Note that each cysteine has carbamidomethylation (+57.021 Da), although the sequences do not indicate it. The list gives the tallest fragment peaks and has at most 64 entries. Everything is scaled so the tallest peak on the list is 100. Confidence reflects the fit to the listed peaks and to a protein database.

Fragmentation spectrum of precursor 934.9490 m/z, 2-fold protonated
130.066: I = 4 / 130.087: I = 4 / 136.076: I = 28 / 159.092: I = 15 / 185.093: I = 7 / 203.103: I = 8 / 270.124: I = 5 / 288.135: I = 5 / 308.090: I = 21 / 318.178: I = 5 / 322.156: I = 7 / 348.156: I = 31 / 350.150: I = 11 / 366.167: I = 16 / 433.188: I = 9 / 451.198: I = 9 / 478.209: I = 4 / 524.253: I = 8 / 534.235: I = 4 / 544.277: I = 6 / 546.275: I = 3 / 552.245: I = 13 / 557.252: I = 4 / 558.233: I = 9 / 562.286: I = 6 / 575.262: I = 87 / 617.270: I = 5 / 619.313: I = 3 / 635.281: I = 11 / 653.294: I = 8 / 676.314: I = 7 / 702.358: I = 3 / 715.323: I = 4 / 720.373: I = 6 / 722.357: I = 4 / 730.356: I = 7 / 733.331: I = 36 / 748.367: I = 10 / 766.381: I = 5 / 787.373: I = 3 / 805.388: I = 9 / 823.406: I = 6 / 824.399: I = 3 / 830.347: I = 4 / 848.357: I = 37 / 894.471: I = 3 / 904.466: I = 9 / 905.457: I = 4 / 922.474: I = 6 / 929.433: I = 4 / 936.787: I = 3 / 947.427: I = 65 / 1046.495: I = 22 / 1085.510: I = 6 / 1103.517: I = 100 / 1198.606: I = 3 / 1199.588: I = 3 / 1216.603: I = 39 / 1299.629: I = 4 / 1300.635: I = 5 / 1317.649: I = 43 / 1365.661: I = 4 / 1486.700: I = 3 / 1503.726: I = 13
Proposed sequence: TTYWTLGVVDGTPCGNK [confident]
Theoretical neutral mass: 1867.8774 Da | Explained intensity: 88% | Backbone bonds with an ion: 13 of 16 | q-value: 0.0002 | Order not fixed by the main ion series: G15-K17
Assigned peaks:
130.066: I = 4 = ? / 130.087: I = 4 = y1-NH3 / 136.076: I = 28 = Imm-Y / 159.092: I = 15 = Imm-W / 185.093: I = 7 = b2-H2O / 203.103: I = 8 = b2 / 270.124: I = 5 = internal WT-H2O / 288.135: I = 5 = internal WT / 308.090: I = 21 = ? / 318.178: I = 5 = y3 / 322.156: I = 7 = internal YW-CO / 348.156: I = 31 = b3-H2O / 350.150: I = 11 = internal YW / 366.167: I = 16 = b3 / 433.188: I = 9 = internal TYW-H2O / 451.198: I = 9 = internal TYW / 478.209: I = 4 = y4 / 524.253: I = 8 = a4 / 534.235: I = 4 = b4-H2O / 544.277: I = 6 = ? / 546.275: I = 3 = ? / 552.245: I = 13 = b4 / 557.252: I = 4 = ? / 558.233: I = 9 = y5-NH3 / 562.286: I = 6 = ? / 575.262: I = 87 = y5 / 617.270: I = 5 = ? / 619.313: I = 3 = ? / 635.281: I = 11 = b5-H2O / 653.294: I = 8 = b5 / 676.314: I = 7 = y6 / 702.358: I = 3 = ? / 715.323: I = 4 = y7-H2O / 720.373: I = 6 = ? / 722.357: I = 4 = ? / 730.356: I = 7 = ? / 733.331: I = 36 = y7 / 748.367: I = 10 = b6-H2O / 766.381: I = 5 = b6 / 787.373: I = 3 = ? / 805.388: I = 9 = b7-H2O / 823.406: I = 6 = b7 / 824.399: I = 3 = ? / 830.347: I = 4 = y8-H2O / 848.357: I = 37 = y8 / 894.471: I = 3 = a8 / 904.466: I = 9 = b8-H2O / 905.457: I = 4 = ? / 922.474: I = 6 = b8 / 929.433: I = 4 = ? / 936.787: I = 3 = ? / 947.427: I = 65 = y9 / 1046.495: I = 22 = y10 / 1085.510: I = 6 = y11-H2O / 1103.517: I = 100 = y11 / 1198.606: I = 3 = ? / 1199.588: I = 3 = ? / 1216.603: I = 39 = y12 / 1299.629: I = 4 = y13-H2O / 1300.635: I = 5 = y13-NH3 / 1317.649: I = 43 = y13 / 1365.661: I = 4 = ? / 1486.700: I = 3 = y14-NH3 / 1503.726: I = 13 = y14

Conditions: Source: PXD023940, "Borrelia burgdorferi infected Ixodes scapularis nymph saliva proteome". Conditions of this sample: organism: Ixodes scapularis; material: saliva. The enzyme used for digestion was trypsin. Acquisition instrument: Q Exactive.